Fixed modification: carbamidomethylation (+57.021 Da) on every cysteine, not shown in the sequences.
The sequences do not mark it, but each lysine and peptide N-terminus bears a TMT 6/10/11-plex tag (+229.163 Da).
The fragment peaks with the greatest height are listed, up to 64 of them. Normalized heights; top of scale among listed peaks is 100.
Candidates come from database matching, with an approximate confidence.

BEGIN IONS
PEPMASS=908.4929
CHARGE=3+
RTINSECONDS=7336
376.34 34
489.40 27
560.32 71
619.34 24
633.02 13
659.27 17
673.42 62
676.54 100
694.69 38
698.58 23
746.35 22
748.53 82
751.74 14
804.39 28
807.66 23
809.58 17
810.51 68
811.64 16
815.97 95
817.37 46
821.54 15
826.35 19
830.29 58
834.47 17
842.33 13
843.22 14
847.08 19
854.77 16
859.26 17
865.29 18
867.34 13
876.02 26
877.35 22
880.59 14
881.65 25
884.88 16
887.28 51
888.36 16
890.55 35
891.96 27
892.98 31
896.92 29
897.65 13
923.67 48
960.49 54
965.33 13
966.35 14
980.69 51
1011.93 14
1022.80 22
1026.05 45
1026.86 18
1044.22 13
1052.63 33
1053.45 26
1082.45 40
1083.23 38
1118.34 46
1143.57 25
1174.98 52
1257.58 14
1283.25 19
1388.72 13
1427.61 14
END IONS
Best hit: DSNSLAYYNMANGAVIHLALK
Estimated confidence: almost certain
Not ruled out: none in contention
PTMs: only the fixed ones; Chemical formula: C116[13C]8H197N29[15N]2O35S; Monoisotopic mass: 2722.4518 Da; Mass error: +1.9 ppm; Intensity explained: 45%; Backbone bonds with an ion: 15 of 20; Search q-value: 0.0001; Protein: Splicing factor 3A subunit 1 (SF3A1, Q15459); Residues: 766-786; Taxon: Homo sapiens; Measured neutral mass: 2722.457 Da; Order not fixed by the main ion series: D1-L5, N12-G13
Matched peaks: b13 2+ 815.97, y3 560.32, y5 810.51, y4 673.42, b20 2+ 1174.98, b7 980.69, y6 923.67, b19 2+ 1118.34, b6 817.37, b17 2+ 1026.05, b18 2+ 1082.45, b10 2+ 694.69, y1 376.34, y2 489.40, b15-H2O 2+ 891.96, b8 1143.57, y7 1022.80, b5 746.35, y5 M+1 811.64, b9 1257.58, y10 2+ 633.02, b10 1388.72

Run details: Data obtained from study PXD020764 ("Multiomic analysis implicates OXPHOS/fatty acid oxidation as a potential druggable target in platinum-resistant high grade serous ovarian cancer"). The sample is from Homo sapiens. The sample: material: cells; health: high grade serous ovarian cancer; extract: acetyl-lysine peptide enrichment (acetylome); multiplexed conditions: cell line pairs (platinum-sensitive and resistant), carboplatin 8 h, 24 h or vehicle, plus bridge channel. Protease: trypsin. Acquisition: CID on Orbitrap Fusion. Fragment m/z values are accurate only to about 0.5.